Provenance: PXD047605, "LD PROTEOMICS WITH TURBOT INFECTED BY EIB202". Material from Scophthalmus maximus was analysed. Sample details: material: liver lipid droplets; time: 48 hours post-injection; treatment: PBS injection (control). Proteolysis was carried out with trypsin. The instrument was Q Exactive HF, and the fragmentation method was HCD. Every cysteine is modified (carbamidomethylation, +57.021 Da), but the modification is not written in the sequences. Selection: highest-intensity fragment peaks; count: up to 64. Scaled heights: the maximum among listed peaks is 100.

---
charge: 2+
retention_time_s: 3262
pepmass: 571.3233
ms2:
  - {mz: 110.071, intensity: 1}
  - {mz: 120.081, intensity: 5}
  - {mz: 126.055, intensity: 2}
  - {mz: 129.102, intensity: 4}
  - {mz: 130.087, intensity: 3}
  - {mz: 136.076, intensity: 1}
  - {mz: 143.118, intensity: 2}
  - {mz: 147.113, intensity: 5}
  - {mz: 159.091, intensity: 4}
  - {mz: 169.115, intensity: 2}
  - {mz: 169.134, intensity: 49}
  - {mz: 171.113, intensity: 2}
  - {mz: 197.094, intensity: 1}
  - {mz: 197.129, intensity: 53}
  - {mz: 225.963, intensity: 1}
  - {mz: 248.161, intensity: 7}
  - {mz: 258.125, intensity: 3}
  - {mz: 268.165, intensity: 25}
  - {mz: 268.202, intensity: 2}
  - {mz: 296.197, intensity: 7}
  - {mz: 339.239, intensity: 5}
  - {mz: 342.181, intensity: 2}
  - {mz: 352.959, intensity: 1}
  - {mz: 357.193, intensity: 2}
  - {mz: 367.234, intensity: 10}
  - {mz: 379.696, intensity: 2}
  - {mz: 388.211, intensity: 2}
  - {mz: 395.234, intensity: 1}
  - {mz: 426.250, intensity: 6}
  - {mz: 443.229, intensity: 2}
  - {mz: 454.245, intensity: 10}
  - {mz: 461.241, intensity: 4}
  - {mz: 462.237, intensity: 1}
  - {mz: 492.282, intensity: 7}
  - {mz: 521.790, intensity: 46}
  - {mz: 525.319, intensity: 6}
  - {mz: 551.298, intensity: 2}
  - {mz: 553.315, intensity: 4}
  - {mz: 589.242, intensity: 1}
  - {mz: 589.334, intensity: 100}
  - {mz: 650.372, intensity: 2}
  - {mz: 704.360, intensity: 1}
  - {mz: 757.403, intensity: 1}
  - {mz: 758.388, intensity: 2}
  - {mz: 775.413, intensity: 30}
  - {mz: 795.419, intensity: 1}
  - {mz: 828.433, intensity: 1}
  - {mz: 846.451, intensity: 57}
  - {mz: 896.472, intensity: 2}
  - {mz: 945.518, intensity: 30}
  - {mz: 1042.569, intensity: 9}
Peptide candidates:
#1 VPVAWPPFTK, probability 0.99
Modifications: none; Molecular formula: C58H84N12O12; Theoretical neutral mass: 1140.6332 Da; Explained intensity: 95%; Stretches of unproven order: P7-F8
Labelled peaks: 120.081 -> Imm-F | 129.102 -> y(1)-H2O | 130.087 -> y(1)-NH3 | 143.118 -> int VA-CO | 147.113 -> y(1) | 159.091 -> Imm-W | 169.134 -> a(2) | 171.113 -> int VA | 197.129 -> b(2) | 248.161 -> y(2) | 258.125 -> int AW | 268.165 -> int PVA | 268.202 -> a(3) | 296.197 -> b(3) | 339.239 -> a(4) | 342.181 -> int PPF | 357.193 -> int VAW | 367.234 -> b(4) | 379.696 -> y(6)-NH3++ | 388.211 -> y(6)++ | 443.229 -> int PPFT | 454.245 -> int PVAW | 492.282 -> y(4) | 521.790 -> y(9)++ | 525.319 -> a(5) | 551.298 -> int PVAWP | 553.315 -> b(5) | 589.334 -> y(5) | 650.372 -> b(6) | 757.403 -> y(6)-H2O | 758.388 -> y(6)-NH3 | 775.413 -> y(6) | 828.433 -> y(7)-H2O | 846.451 -> y(7) | 945.518 -> y(8) | 1042.569 -> y(9)